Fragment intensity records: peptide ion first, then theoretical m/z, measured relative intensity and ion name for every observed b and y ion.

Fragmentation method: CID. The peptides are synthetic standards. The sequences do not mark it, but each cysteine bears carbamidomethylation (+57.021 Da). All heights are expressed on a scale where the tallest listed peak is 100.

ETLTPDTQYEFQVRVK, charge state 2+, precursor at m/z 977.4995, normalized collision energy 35
402.282	7	y3
445.229	5	b4
501.351	7	y4
629.409	9	y5
649.349	24	y10^2
657.309	2	b6
706.862	4	y11^2
755.388	100	y12^2
758.357	1	b7
776.478	19	y6
805.912	39	y13^2
854.912	2	b14^2
862.454	19	y14^2
886.415	3	b8
904.447	6	b15^2
905.520	14	y7
912.978	19	y15^2
1068.584	16	y8
1178.521	3	b10
1196.642	6	y9
1297.690	25	y10
1325.590	1	b11
1412.717	3	y11
1509.770	52	y12
1552.717	2	b13
1610.817	3	y13

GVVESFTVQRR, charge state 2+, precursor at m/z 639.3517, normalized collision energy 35
256.166	7	b3
330.201	2	y5^2
331.220	2	y2
385.208	3	b4
403.735	4	y6^2
447.251	100	y7^2
459.279	4	y3
472.240	4	b5
511.773	8	y8^2
552.296	5	b10^2
558.347	3	y4
561.307	17	y9^2
610.841	2	y10^2
619.309	4	b6
659.395	4	y5
720.356	3	b7
806.463	3	y6
819.425	1	b8
893.495	5	y7
947.483	1	b9
1022.538	2	y8
1103.584	22	b10
1121.606	15	y9

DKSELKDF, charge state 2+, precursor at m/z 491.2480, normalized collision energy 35
166.086	15	y1
244.129	18	b2
281.113	23	y2
287.148	3	b5^2
326.171	2	y5^2
331.161	8	b3
351.195	8	b6^2
369.687	2	y6^2
409.208	89	y3
433.735	64	y7^2
460.204	27	b4
522.292	29	y4
573.288	26	b5
651.335	15	y5
701.383	38	b6
738.367	100	y6
816.410	14	b7

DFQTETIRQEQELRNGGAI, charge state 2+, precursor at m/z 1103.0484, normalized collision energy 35
587.326	4	y6
685.860	2	y12^2
700.410	15	y7
742.402	2	y13^2
792.926	8	y14^2
829.453	2	y8
857.448	1	y15^2
887.940	6	b14^2
907.971	3	y16^2
944.961	3	b15^2
957.511	10	y9
972.001	4	y17^2
973.472	2	b16^2
991.484	4	b8
1001.982	2	b17^2
1037.501	11	b18^2
1045.535	100	y18^2
1086.554	3	y10
1119.543	2	b9
1214.612	4	y11
1248.585	10	b10
1376.644	3	b11
1505.687	12	b12
1618.771	2	b13

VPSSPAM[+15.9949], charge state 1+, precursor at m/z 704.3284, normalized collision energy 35
237.090	6	y2
334.143	100	y3
371.193	11	b4
421.175	21	y4
468.245	4	b5
508.207	5	y5
539.282	42	b6
605.260	30	y6

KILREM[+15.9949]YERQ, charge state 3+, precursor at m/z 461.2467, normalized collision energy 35
303.178	1	y2
514.235	4	y7^2
570.777	75	y8^2
595.283	20	y4
618.332	5	b9^2
627.319	100	y9^2